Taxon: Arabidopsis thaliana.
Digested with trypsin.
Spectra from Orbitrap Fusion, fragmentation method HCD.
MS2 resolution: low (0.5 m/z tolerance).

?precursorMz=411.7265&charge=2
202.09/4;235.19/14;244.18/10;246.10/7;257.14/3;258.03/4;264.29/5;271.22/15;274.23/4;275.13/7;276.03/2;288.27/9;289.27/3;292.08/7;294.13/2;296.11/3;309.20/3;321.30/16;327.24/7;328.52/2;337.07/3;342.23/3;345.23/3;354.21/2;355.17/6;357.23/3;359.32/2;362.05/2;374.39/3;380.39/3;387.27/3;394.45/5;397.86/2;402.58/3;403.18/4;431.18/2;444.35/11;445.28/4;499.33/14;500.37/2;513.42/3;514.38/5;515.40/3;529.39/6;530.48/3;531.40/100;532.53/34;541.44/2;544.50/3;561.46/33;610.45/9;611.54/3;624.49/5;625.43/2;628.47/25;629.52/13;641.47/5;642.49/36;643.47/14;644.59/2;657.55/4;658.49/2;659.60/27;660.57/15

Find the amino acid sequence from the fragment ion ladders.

At charge 2+, a precursor m/z of 411.7265 gives a neutral mass of 821.438 Da.

In the y series, reading runs from the C-terminus and begins at water plus a proton (19.018):
y2 288.27: +269.25 = a gap that could be L/I + R
y3 387.27: +99.00 = V
y4 444.35: +57.08 = G
y5 531.40: +87.05 = S
y6 659.60: +128.20 = K/Q
Gap from the last y ion to MH+: 162.85 = Y

Reading, N- to C-terminus: Y(K/Q)SGV{269.25} (unresolved stretches are given as masses).

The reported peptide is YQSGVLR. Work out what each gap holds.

269.25 Da is LR, whose residues add up to 269.185.
Calculated mass 821.440 Da; observed 821.438 Da.

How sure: firm
Interpreted peaks:
a2: 264.29
y2-17: 271.22
b2-18: 274.23
b2-17: 275.13
y2: 288.27
y6-18^2+: 321.30
y3: 387.27
y4: 444.35
y4 13C: 445.28
y5-18: 513.42
y5-17: 514.38
y5: 531.40
y5 13C: 532.53
y6-18: 641.47
y6: 659.60
y6 13C: 660.57